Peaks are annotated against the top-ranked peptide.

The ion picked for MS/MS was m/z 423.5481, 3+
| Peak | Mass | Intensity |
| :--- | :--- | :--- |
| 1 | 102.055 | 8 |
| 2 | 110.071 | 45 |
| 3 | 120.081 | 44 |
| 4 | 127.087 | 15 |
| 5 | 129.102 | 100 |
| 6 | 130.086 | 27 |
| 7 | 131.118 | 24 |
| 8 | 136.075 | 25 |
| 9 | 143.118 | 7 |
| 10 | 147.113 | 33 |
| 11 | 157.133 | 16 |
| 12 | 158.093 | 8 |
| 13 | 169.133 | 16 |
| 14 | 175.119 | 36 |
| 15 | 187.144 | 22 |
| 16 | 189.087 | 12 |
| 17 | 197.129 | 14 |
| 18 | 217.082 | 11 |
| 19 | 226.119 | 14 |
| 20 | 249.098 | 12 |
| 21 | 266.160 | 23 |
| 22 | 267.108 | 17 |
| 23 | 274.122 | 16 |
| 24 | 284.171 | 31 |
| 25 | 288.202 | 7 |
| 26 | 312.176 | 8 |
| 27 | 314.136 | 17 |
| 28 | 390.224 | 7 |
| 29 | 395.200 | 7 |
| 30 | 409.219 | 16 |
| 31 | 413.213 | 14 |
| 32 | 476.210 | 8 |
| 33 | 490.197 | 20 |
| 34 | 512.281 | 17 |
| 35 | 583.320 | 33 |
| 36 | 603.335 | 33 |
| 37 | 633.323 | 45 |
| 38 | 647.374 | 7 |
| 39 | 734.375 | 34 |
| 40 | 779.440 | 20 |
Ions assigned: 102.055 [imm(E)], 110.071 [imm(H)], 129.102 [y1-H2O], 130.086 [y1-NH3], 147.113 [y1], 266.160 [y2-H2O], 274.122 [b2], 284.171 [y2], 314.136 [internal SEP], 390.224 [y7++], 395.200 [y3-H2O], 413.213 [y3], 490.197 [b4], 512.281 [y4], 583.320 [y5], 779.440 [y7]
Suggested sequence: LC[Carbamidomethyl]SEPVAVEHK [0.99]
Molecular formula: C54H89N15O18S
Error: -0.5 ppm
Backbone bonds with an ion: 7 of 10
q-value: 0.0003
Protein match: NADP-dependent oxidoreductase domain-containing protein (DPMN_014309, A0A9D4S3C2)
Residues: 304-314
Organism: Dreissena polymorpha
Stretches of unproven order: L1-C2, S3-E4, P5-V6

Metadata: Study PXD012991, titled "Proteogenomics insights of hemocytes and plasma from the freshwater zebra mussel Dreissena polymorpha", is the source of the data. The sample was taken from Dreissena polymorpha. The digesting enzyme was trypsin. The peptides were measured on Q Exactive.